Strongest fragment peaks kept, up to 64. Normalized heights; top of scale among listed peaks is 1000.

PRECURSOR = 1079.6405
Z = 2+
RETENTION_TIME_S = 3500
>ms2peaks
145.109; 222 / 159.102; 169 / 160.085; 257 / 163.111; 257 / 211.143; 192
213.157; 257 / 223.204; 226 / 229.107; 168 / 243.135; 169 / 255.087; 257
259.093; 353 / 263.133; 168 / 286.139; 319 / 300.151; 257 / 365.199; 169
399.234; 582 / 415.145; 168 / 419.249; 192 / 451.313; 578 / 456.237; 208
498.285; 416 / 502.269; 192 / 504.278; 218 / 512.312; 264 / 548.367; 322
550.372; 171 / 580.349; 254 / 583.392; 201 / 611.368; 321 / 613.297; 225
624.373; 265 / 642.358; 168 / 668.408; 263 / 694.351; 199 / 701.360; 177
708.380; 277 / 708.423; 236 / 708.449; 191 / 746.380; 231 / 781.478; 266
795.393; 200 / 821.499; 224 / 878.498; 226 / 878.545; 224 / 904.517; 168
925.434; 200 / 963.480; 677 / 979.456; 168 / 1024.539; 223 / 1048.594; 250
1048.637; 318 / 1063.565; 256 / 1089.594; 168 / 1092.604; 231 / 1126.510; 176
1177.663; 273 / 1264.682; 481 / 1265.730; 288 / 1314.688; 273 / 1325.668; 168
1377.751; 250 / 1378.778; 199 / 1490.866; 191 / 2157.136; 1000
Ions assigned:
| m/z | ion |
|---|---|
| 451.313 | y1 |
| 1264.682 | y10 |
| 498.285 | b5 |
| 611.368 | b6 |
| 286.139 | b3 |
| 1048.637 | y8 |
| 1177.663 | y9 |
| 781.478 | b8 |
| 668.408 | b7 |
| 580.349 | y2 |
| 708.423 | y4 |
| 1092.604 | b11-H2O |
| 821.499 | y5 |
| 1490.866 | y12 |
Sequence: VGELVIGLLSEGLGLGAEK[+304.2054]
P(correct): 99%
Modifications: an iTRAQ 8-plex tag on K19 | Formula: C90[13C]7H168N23[15N]O30 | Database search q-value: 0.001 | Stretches of unproven order: V1-E3, L4-V5, G12-G14, G16-A17

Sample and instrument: Species sampled: Arachis hypogaea. The enzyme used for digestion was trypsin. Source instrument: TripleTOF 5600.